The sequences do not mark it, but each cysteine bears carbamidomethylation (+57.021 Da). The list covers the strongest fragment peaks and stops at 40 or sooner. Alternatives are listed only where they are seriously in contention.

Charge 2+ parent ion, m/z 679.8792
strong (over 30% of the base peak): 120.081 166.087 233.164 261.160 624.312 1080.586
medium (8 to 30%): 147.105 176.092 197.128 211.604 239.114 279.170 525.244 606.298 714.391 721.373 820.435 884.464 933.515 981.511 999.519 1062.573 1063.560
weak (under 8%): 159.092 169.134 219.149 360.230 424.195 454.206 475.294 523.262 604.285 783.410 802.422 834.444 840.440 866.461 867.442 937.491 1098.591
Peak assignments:
immonium F	120.081
y1+	166.087
int(PV-CO)	169.134
int(PV)	197.128
a2+	233.164
int(TH)	239.114
b2+	261.160
y2+	279.170
b3+	360.230
int(ANTH)	424.195
int(NTHT)	454.206
y4+	475.294
b7+	783.410
b8-H2O+	866.461
b8-NH3+	867.442
b8+	884.464
b9+	981.511
y9+	999.519
b10-H2O+	1062.573
b10-NH3+	1063.560
b10+	1080.586
y10+	1098.591
Possible identities:
1. LFVANTHTPVLF (confidence 99%)
Mods: none; Calculated mass: 1357.7394 Da; Cleavages seen: 7 of 11; Taxon: Brucella abortus; Measured neutral mass: 1357.744 Da; Specificity: one end was not made by the enzyme; Order not fixed by the main ion series: L1-F2, A4-H7

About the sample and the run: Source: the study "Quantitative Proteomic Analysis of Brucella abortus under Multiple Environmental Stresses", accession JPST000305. Sample origin: Brucella abortus. Sample conditions: strain: 104-M; material: cells. Protein cleavage by trypsin. The data come from Q Exactive.